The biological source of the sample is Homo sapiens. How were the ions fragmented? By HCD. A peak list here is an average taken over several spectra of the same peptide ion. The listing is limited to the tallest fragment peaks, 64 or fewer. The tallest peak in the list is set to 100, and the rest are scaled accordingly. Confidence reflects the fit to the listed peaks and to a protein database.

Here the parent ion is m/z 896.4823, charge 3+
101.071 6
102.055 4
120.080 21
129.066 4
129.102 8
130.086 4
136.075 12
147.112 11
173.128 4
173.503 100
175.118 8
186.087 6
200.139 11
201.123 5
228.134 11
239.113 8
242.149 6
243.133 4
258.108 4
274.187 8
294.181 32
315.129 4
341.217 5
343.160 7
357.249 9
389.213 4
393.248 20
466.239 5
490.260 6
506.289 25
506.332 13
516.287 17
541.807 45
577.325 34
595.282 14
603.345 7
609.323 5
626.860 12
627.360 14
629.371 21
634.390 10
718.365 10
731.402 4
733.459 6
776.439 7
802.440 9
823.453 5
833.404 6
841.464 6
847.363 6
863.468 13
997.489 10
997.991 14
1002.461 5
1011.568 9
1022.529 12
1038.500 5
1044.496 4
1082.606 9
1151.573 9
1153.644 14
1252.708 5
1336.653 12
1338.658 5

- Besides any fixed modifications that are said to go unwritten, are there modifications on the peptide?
  Yes. Modification list: carbamidomethylation on C18.

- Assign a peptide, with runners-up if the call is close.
  TPDLSLTLLGAAVVGQEC[+57.0215]EVQIVFK
Conf.: 0.99
Alternative assignments: n/a

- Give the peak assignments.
  101.071 = immonium Q; 102.055 = immonium E; 120.080 = immonium F; 129.102 = y1-H2O; 130.086 = y1-NH3; 147.112 = y1; 242.149 = internal LGA; 294.181 = y2; 315.129 = internal GQE; 341.217 = internal VQI; 393.248 = y3; 506.332 = y4; 609.323 = b6-H2O; 634.390 = y5; 718.365 = y12++; 733.459 = y6; 823.453 = b8-H2O; 841.464 = b8; 1011.568 = b10; 1022.529 = y8; 1082.606 = b11; 1151.573 = y9; 1153.644 = b12; 1252.708 = b13; 1336.653 = y11